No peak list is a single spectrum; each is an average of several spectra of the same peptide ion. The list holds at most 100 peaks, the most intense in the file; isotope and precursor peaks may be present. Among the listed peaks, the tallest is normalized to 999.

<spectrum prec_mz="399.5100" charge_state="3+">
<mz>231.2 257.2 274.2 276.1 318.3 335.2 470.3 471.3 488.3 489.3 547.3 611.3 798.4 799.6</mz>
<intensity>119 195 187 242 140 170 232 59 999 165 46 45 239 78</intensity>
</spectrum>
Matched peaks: 470.3 (y4-H2O), 471.3 (y4-H2O iso1), 488.3 (y4), 489.3 (y4 iso1), 798.4 (y6), 799.6 (y6 iso1)
Proposed peptide: NM[Oxidation]HFYSEPR (very likely)

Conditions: Species of origin: Zea mays. Fragmentation | HCD. MS2 resolution: low (0.5 m/z tolerance).